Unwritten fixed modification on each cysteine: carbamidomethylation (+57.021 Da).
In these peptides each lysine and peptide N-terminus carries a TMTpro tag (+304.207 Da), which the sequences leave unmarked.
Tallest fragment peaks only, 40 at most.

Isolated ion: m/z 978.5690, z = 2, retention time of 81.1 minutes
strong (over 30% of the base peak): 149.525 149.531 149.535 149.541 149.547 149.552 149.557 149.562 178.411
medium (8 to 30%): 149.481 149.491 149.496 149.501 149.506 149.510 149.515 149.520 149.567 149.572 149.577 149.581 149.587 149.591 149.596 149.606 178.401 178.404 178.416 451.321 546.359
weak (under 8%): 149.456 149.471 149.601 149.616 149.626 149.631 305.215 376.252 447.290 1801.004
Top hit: AAVFLALEEQEK 0.90
Modifications: only the fixed ones; Precursor error: +0.5 ppm; Backbone bonds with an ion: 4 of 11; Taxon: Homo sapiens; Neutral mass: 1955.123 Da; Stretches of unproven order: F4-E11
Peak annotations: tag ion (305.215) | b1 (376.252) | b2 (447.290) | y1 (451.321) | b3 (546.359)

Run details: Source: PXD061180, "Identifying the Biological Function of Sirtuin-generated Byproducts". Material from Homo sapiens was analysed. The sample: strain: HCT116; material: cell lysate; extract: soluble fraction after 48-58 °C heat gradient; multiplexed treatments: water control, O-acetyl-ADP-ribose, ADP-ribose, nicotinamide, NAD, AMP (1 mM each). Proteolysis: trypsin. How were the spectra acquired? On Orbitrap Fusion Lumos, using HCD.